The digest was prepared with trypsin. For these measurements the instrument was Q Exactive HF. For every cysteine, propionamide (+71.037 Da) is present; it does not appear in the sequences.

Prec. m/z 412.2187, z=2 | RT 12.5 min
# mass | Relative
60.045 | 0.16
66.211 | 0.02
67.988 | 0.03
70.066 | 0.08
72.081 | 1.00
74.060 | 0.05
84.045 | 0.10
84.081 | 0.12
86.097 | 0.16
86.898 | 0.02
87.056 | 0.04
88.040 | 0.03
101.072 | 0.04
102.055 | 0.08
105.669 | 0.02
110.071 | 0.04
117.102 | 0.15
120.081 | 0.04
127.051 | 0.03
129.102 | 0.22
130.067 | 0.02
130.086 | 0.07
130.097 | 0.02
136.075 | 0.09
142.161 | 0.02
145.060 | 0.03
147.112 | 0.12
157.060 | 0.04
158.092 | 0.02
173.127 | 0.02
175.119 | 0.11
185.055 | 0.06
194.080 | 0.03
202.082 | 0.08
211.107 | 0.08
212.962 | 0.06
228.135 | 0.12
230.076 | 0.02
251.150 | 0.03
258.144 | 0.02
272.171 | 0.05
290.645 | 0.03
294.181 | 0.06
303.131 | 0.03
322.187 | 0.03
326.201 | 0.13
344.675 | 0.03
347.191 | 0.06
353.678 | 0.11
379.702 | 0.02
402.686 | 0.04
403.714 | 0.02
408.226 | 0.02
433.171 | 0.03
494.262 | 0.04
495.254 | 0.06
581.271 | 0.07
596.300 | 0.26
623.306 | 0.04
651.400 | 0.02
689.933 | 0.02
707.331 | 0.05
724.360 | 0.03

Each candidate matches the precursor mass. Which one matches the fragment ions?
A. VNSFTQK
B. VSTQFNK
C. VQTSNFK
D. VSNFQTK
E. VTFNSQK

C
The b and y ions that match come to 2 for A, 3 for B, 7 for C, 2 for D and 3 for E.

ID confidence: 0.99
Interpreted peaks: 60.05: immonium S | 72.08: immonium V | 74.06: immonium T | 84.05: immonium Q-NH3 | 84.08: immonium K-NH3 | 87.06: immonium N | 101.07: immonium Q | 120.08: immonium F | 129.10: y1-H2O | 130.09: y1-NH3 | 147.11: y1 | 202.08: int. SN | 211.11: b2-NH3 | 228.14: b2 | 294.18: y2 | 303.13: int. TSN | 353.68: y6-H2O²⁺ | 403.71: p-NH3²⁺ | 408.23: y3 | 495.25: y4 | 596.30: y5 | 707.33: y6-NH3 | 724.36: y6